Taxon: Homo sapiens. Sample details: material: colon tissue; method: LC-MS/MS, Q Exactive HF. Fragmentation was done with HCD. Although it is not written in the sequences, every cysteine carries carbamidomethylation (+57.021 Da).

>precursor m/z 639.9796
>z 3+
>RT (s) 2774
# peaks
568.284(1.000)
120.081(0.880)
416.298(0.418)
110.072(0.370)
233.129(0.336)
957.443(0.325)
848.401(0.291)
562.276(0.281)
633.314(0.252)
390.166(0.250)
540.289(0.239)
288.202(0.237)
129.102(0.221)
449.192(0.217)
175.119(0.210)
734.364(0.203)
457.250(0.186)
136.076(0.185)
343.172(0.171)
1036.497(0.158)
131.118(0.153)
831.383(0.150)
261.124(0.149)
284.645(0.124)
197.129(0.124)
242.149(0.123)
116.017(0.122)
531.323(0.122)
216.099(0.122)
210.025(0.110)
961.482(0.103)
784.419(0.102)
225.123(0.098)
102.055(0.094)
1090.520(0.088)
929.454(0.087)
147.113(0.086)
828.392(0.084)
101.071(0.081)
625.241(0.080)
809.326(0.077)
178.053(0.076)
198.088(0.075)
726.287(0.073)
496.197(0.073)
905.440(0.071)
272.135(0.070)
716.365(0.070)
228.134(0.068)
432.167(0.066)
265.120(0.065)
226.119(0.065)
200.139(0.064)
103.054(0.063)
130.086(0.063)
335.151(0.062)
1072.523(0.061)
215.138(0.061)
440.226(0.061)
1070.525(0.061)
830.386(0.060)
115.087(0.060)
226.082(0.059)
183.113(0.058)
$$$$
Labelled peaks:
y1 +R 175.119
y2 +C 335.151
y3 +N 449.192
y4 +I 562.276
y5 +A 633.314
y6 +T 734.364
y7 +N 848.401
y8 +L 961.482
y9 +E 1090.520
b2 +RD 272.135
b3 +A 343.172
b4 +P 440.226
b5 +Q 568.284
b5^2+ 284.645
b7 +PY 828.392
b8 +E 957.443
b9 +L 1070.525
y3-NH3 432.167
y7-H2O 830.386
y7-NH3 831.383
y9-H2O 1072.523
a5 540.289
int(NT-H2O) 198.088
int(LN-CO) 200.139
int(NT) 216.099
int(PQ) 226.119
int(LN) 228.134
int(PY-CO) 233.129
int(PY) 261.124
int(PYE) 390.166
Q immonium 101.071
E immonium 102.055
Y immonium 136.076
Candidate: RDAPQPYELNTAINCR
Conf.: confident
Competing matches: -
Modified residues: only the fixed ones | Error: +0.4 ppm | Bonds covered: 13 of 15 | Species: Homo sapiens